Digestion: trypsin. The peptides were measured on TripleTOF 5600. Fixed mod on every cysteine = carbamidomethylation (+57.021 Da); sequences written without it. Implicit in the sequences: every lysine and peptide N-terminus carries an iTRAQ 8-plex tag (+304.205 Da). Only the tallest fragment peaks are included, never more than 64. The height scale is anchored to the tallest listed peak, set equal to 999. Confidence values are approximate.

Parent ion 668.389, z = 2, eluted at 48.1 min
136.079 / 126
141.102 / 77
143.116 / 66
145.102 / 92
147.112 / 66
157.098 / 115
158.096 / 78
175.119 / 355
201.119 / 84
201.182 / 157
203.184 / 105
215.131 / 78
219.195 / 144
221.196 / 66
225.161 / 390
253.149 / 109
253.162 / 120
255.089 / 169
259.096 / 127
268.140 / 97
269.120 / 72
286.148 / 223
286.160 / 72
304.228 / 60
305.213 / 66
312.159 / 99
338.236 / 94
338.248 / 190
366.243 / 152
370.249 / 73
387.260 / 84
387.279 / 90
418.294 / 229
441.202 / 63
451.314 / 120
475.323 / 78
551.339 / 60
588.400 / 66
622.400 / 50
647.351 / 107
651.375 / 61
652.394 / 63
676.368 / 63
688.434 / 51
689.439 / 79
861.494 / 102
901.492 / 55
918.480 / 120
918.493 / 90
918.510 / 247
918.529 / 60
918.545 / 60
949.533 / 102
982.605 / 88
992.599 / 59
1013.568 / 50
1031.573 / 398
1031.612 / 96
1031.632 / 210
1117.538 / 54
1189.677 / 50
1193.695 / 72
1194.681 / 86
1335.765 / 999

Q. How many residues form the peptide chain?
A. Residue count: 9.

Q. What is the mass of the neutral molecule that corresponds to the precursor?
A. 1334.763 Da. Working: subtract the proton mass 1.00728 from the m/z, then multiply by 2.

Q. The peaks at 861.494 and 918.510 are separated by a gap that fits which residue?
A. The match is glycine (G): gap 57.016, residue mass 57.021.

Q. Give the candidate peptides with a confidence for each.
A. IGTLMELVR (prob. 98%)

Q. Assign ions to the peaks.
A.
  175.12 y(1)
  305.21 intact tag
  370.25 y(3)-NH3
  387.28 y(3)
  418.29 b(1)
  475.32 b(2)
  647.35 y(5)
  689.44 b(4)
  861.49 y(7)
  901.49 y(8)-NH3
  918.51 y(8)
  949.53 b(6)

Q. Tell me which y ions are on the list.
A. y1, y3, y5, y7 and y8.

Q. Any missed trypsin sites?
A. It has none.

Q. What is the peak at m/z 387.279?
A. m/z 387.279 represents y(3), namely the last 3 residues (LVR), charge 1+.

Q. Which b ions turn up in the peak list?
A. b1, b2, b4 and b6.